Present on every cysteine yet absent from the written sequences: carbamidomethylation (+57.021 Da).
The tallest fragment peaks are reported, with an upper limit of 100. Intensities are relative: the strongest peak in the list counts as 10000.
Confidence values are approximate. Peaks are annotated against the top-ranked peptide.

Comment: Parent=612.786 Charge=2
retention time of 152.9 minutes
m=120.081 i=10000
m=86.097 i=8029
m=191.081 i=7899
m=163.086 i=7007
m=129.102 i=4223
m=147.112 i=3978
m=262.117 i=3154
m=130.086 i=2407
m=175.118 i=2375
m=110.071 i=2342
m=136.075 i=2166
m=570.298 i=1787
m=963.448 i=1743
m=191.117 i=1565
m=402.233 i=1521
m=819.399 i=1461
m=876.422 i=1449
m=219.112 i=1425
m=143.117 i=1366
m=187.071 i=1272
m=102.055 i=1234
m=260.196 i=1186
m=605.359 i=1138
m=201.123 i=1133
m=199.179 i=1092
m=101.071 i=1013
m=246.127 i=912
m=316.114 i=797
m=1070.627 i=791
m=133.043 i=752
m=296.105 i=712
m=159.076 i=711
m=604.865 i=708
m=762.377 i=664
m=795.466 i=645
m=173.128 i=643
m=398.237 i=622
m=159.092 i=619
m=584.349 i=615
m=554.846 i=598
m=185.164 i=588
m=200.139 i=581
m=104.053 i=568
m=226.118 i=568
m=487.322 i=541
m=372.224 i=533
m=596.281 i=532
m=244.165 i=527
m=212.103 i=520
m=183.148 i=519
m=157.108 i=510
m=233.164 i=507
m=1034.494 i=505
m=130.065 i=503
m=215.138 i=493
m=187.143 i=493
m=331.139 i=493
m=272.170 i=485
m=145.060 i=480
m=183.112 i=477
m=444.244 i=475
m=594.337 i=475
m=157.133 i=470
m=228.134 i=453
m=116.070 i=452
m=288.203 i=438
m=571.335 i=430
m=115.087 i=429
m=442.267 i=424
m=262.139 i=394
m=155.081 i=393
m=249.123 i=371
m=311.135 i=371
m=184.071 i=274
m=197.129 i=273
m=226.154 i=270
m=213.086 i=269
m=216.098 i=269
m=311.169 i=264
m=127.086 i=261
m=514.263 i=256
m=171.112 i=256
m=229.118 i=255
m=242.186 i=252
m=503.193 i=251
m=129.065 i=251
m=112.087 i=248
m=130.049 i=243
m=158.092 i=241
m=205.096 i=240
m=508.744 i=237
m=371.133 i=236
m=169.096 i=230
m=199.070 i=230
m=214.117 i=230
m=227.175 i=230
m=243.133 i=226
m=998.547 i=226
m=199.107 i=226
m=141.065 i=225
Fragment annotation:
imm. L/I 86.097
imm. F 120.081
y1-H2O 129.102
y1-NH3 130.086
imm. C(cam) 133.043
int(AS-H2O) 141.065
int(SG) 145.060
y1 147.112
int(AS) 159.076
a1 163.086
b1 191.081
int(LI-CO) 199.179
int(NL-CO) 200.139
int(ASG) 216.098
int(LI) 227.175
int(NL) 228.134
y2-H2O 242.186
y2 260.196
b2 262.117
b3-H2O 331.139
y4 487.322
int(CDNL) 503.193
y10-H2O^2 508.744
y6 762.377
y7 819.399
y8 876.422
y9 963.448
y10 1034.494
Top hit: [Carbamyl]-FASGGCDNLIK
ID confidence: 99%
Alternatives: nothing close
Modified residues: carbamylation on the N-terminus; Bond coverage: 8 of 10; Protein's organism: Homo sapiens; Measured neutral mass: 1223.557 Da

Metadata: The sample was prepared from Homo sapiens. Sample details: material: glioblastoma cell line cells. Tandem mass spectra were obtained by HCD.